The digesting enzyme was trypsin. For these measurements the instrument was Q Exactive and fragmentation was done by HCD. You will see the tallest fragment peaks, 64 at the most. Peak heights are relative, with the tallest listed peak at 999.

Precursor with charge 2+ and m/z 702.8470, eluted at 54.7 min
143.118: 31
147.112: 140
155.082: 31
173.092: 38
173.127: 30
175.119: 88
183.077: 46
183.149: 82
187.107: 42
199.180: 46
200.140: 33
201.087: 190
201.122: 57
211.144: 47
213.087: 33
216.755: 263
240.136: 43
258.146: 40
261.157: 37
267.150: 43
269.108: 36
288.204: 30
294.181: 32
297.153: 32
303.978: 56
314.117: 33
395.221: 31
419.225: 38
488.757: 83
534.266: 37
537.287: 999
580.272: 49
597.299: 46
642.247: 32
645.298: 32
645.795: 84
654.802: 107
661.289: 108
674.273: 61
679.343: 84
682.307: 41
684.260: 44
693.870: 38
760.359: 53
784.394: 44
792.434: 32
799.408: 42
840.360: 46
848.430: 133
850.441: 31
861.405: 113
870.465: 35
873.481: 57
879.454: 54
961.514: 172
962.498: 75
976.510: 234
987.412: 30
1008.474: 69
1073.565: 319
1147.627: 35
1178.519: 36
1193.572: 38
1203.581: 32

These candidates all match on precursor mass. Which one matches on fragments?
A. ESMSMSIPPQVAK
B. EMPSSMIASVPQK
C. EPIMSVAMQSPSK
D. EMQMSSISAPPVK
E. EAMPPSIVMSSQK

Option E: EAMPPSIVMSSQK. The b and y ions that match come to 1 for A, 2 for B, 1 for C, 1 for D and 10 for E.

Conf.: 99%
Fragment annotation: {"147.11": "y1", "173.09": "a2", "173.13": "internal SI-CO", "183.08": "b2-H2O", "201.09": "b2", "201.12": "internal SI", "258.15": "y2-NH3", "314.12": "b3-H2O", "488.76": "y9++", "537.29": "y10++", "580.27": "y5", "679.34": "y6", "792.43": "y7", "879.45": "y8", "976.51": "y9", "1073.57": "y10"}